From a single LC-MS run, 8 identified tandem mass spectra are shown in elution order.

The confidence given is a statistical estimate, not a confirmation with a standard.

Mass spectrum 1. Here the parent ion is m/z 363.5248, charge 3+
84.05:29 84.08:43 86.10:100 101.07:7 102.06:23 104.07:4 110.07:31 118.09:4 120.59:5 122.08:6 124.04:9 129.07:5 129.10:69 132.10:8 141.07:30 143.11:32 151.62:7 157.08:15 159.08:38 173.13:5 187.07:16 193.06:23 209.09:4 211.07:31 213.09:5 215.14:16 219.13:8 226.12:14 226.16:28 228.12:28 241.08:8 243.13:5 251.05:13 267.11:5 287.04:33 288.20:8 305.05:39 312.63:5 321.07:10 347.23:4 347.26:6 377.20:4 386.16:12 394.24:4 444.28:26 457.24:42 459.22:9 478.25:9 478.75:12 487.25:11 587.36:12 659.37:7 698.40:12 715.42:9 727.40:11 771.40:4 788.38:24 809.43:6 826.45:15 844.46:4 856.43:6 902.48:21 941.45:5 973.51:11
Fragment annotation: 132.10 y1+ +I; 219.13 y2+ +S; 347.23 y3+ +K; 444.28 y4+ +P; 659.37 y6+ +SQ; 394.24 y7++ +K; 902.48 y8+ +D; 187.07 b2+ +GE; 159.08 a2+; 459.22 DKSQ internal; 84.05 E-H2O immonium; 84.08 K-NH3 immonium; 86.10 L/I immonium; 101.07 Q immonium; 102.06 E immonium
Top hit: GEDKSQPKSI
Assignment confidence: 99%

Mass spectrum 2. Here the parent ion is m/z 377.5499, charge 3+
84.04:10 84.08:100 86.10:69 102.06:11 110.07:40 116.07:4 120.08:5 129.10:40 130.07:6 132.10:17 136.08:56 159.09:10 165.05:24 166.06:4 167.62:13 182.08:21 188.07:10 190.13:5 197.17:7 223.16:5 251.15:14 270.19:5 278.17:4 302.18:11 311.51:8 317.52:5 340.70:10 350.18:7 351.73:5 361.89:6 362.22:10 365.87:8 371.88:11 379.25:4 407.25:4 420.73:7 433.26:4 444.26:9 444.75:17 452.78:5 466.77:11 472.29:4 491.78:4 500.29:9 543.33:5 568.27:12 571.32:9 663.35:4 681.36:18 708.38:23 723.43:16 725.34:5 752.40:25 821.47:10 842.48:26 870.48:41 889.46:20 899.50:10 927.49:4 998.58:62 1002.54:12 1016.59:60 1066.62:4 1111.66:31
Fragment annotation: 182.08 y1+ +Y; 568.27 y4+ +RTE; 681.36 y5+ +L; 752.40 y6+ +A; 889.46 y7+ +H; 1002.54 y8+ +L; 379.25 b3+ +KLH; 663.35 y5-H2O+; 362.22 b3-NH3+; 433.26 b4-NH3+; 351.73 b6-NH3++; 466.77 b8-NH3++; 84.04 E-H2O immonium; 84.08 K-NH3 immonium; 86.10 L/I immonium; 102.06 E immonium; 110.07 H immonium; 136.08 Y immonium
Top hit: KLHALRTEY
Assignment confidence: 99%

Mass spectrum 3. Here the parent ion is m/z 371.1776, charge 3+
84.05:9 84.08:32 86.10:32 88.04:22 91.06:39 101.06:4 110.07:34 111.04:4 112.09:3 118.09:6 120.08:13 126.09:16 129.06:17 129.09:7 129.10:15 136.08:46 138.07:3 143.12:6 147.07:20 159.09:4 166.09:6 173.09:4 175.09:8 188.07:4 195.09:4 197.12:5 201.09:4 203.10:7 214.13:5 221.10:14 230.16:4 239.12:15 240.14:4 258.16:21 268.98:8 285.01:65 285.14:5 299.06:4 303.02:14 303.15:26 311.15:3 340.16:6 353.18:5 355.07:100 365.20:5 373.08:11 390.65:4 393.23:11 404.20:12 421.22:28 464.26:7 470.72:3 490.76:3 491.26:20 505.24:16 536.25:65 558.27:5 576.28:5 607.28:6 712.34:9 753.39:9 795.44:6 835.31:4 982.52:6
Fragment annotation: 166.09 y1+ +F; 303.15 y2+ +H; 404.20 y3+ +T; 505.24 y4+ +T; 576.28 y5+ +A; 258.16 b2+ +RT; 421.22 b3+ +Y; 536.25 b4+ +D; 607.28 b5+ +A; 285.14 y2-H2O+; 558.27 y5-H2O+; 230.16 a2+; 340.16 TTH internal; 88.04 D immonium; 110.07 H immonium; 112.09 R-NH3 immonium; 120.08 F immonium; 136.08 Y immonium
Top hit: RTYDATTHF
Assignment confidence: 99%

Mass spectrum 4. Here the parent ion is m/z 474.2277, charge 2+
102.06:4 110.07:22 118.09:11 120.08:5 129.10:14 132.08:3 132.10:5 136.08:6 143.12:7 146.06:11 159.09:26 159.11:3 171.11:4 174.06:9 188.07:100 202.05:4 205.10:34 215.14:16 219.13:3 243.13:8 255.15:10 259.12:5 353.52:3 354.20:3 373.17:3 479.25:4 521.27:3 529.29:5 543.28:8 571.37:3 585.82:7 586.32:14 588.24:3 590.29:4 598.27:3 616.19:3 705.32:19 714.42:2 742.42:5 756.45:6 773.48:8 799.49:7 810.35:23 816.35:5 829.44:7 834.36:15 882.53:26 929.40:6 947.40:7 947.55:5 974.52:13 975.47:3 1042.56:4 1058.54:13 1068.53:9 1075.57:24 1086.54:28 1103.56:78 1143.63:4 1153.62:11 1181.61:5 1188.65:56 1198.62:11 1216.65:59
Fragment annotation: 118.09 y1+ +V; 255.15 y2+ +H; 590.29 y5+ +FST; 705.32 y6+ +D; 834.36 y7+ +E; 243.13 b2+ +IE; 816.35 y7-H2O+; 215.14 a2+; 102.06 E immonium; 110.07 H immonium; 120.08 F immonium
Top hit: IEDFSTHV
Assignment confidence: 90%

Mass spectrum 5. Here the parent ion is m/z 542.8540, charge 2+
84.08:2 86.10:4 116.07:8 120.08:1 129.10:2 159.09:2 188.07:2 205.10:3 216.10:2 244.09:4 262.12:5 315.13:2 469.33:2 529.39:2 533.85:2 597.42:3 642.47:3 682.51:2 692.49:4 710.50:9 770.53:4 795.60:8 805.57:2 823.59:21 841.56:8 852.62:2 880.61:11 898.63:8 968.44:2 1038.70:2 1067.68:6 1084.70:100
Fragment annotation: 205.10 y1+ +W; 262.12 y2+ +G; 469.33 b4+; 597.42 b5+ +K; 710.50 b6+ +L; 823.59 b7+ +L; 880.61 b8+ +G; 682.51 a6+; 795.60 a7+; 852.62 a8+; 533.85 p-H2O++; 1084.70 p+; 84.08 K-NH3 immonium; 86.10 L/I immonium; 159.09 W immonium
Top hit: RLAKKLLGW
Assignment confidence: 99%
Likely also present: NEAQLLRKI, charge 2, m/z 542.83; its peaks: 244.09 b2+; 315.13 b3+; 529.39 y4+; 642.47 y5+; 770.53 y6+; 841.56 y7+

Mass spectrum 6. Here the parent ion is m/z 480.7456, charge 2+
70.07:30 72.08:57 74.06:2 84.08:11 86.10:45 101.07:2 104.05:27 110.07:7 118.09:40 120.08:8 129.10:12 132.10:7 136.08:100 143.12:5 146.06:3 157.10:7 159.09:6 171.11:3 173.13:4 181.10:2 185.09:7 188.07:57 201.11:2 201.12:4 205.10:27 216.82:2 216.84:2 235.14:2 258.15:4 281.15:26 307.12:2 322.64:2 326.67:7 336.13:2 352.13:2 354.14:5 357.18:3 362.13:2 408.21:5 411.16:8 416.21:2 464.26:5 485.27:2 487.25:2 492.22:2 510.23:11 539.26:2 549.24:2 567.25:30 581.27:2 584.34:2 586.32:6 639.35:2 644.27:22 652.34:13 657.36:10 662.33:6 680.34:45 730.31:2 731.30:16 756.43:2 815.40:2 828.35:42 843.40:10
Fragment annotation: 118.09 y1+ +V; 281.15 y2+ +Y; 354.14 b3+ +SEH; 411.16 b4+ +G; 510.23 b5+ +V; 567.25 b6+ +G; 680.34 b7+ +I; 843.40 b8+ +Y; 336.13 b3-H2O+; 492.22 b5-H2O+; 549.24 b6-H2O+; 662.33 b7-H2O+; 539.26 a6+; 652.34 a7+; 815.40 a8+; 129.10 GV-CO internal; 143.12 GI-CO internal; 157.10 GV internal; 171.11 GI internal; 72.08 V immonium; 86.10 L/I immonium; 110.07 H immonium; 136.08 Y immonium
Top hit: SEHGVGIYV
Assignment confidence: 99%

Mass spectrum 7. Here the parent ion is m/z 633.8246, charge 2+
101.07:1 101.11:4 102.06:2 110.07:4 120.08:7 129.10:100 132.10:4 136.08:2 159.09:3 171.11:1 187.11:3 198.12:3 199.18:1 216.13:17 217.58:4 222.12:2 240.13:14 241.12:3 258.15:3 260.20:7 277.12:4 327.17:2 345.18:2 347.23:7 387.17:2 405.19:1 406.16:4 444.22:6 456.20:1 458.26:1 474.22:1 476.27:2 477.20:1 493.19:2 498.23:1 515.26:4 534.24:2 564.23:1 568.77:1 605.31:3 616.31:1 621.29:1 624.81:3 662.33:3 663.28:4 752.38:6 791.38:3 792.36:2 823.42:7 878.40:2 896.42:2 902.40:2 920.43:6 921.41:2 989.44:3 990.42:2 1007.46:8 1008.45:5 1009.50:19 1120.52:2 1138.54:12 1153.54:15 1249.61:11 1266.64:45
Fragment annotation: 132.10 y1+ +I; 260.20 y2+ +K; 347.23 y3+ +S; 476.27 y4+ +E; 605.31 y5+ +E; 752.38 y6+ +F; 823.42 y7+ +A; 1009.50 y8+ +W; 1138.54 y9+ +E; 258.15 b2+ +KE; 444.22 b3+ +W; 515.26 b4+ +A; 662.33 b5+ +F; 791.38 b6+ +E; 920.43 b7+ +E; 1007.46 b8+ +S; 458.26 y4-H2O+; 1120.52 y9-H2O+; 240.13 b2-H2O+; 241.12 b2-NH3+; 498.23 b4-NH3+; 902.40 b7-H2O+; 989.44 b8-H2O+; 990.42 b8-NH3+; 101.11 a1+; 624.81 p-H2O++; 1266.64 p+; 327.17 ESK-H2O internal; 345.18 ESK internal; 387.17 EWA internal; 405.19 WAF internal; 406.16 FEE internal; 477.20 AFEE internal; 493.19 FEES internal; 534.24 EWAF internal; 102.06 E immonium; 120.08 F immonium; 159.09 W immonium
Top hit: KEWAFEESKI
Assignment confidence: 99%

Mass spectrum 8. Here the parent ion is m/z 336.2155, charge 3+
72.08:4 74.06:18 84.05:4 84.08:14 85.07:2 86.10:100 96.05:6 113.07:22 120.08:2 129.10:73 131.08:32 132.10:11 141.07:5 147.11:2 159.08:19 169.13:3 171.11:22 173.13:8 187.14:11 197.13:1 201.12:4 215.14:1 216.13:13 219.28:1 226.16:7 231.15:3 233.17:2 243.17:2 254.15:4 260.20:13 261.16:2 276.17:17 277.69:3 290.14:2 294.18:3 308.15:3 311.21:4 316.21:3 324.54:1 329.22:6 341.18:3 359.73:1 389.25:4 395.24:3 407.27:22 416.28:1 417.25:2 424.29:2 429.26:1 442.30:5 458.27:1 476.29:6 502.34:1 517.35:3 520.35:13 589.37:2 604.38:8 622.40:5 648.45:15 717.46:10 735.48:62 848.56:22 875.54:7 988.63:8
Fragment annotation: 132.10 y1+ +L; 260.20 y2+ +K; 407.27 y3+ +F; 520.35 y4+ +I; 648.45 y5+ +K; 735.48 y6+ +S; 848.56 y7+ +L; 159.08 b2+ +GT; 875.54 b8+; 243.17 y2-NH3+; 389.25 y3-H2O+; 502.34 y4-H2O+; 316.21 y5-NH3++; 717.46 y6-H2O+; 359.73 y6-NH3++; 416.28 y7-NH3++; 141.07 b2-H2O+; 254.15 b3-H2O+; 341.18 b4-H2O+; 429.26 b8-H2O++; 131.08 a2+; 173.13 LS-CO internal; 187.14 TL-CO internal; 197.13 TL-H2O internal; 201.12 LS internal; 215.14 TL internal; 216.13 SK internal; 233.17 IF-CO internal; 261.16 IF internal; 276.17 FK internal; 311.21 LSK-H2O internal; 329.22 LSK internal; 442.30 LSKI internal; 476.29 SKIF internal; 517.35 KIFK internal; 74.06 T immonium; 84.08 K-NH3 immonium; 86.10 L/I immonium; 120.08 F immonium
Top hit: GTLSKIFKL
Assignment confidence: 99%

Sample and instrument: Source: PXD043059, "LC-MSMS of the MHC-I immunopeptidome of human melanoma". The sample was sourced from Homo sapiens. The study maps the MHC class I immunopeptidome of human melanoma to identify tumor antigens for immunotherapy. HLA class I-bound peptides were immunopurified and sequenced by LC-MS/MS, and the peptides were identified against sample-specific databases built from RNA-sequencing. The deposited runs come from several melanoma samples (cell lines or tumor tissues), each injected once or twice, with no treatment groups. Sample details: extract: MHC class I immunoprecipitated peptides. No protease was used to prepare these peptides. Spectra were acquired on orbitrap.